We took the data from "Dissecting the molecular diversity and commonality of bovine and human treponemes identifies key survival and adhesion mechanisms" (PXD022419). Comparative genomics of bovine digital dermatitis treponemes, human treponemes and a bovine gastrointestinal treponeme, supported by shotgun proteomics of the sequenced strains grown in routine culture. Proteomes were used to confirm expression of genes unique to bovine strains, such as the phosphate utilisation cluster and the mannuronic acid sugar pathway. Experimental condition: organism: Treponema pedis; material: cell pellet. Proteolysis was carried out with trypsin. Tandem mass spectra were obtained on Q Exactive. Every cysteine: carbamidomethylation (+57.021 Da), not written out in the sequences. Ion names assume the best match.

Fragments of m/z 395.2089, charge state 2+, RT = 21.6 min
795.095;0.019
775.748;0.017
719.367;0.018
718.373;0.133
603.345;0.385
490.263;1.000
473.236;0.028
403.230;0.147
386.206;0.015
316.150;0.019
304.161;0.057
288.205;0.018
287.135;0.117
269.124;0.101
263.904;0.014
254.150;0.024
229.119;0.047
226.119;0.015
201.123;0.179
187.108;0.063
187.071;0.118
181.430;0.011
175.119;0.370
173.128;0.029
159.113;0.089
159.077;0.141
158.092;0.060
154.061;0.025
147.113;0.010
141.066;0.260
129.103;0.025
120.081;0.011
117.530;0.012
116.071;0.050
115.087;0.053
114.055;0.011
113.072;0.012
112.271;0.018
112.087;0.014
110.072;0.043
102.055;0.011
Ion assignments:
ion	m/z
y1 +R	175.12
y2 +E	304.16
y3 +V	403.23
y4 +S	490.26
y5 +I	603.35
y6 +D	718.37
b2 +AD	187.07
y1-NH3	158.09
y2-NH3	287.14
y4-NH3	473.24
a2	159.08
p-H2O(2+)	386.21
internal-SV-CO	159.11
internal-IS-CO	173.13
internal-SV	187.11
internal-IS	201.12
internal-DI	229.12
internal-DIS	316.15
imm(E)	102.06
imm(R-NH3)	112.09
Match: ADISVER 0.99
Modified residues: none
Chemical formula: C32H56N10O13
Calculated mass: 788.4028 Da
Precursor mass error: +0.5 ppm
Share of listed intensity explained: 80%
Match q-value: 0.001
Source protein: Pyrrolidone-carboxylate peptidase (pcp, S5ZJT1)
Location: 73-79
Observed mass: 788.403 Da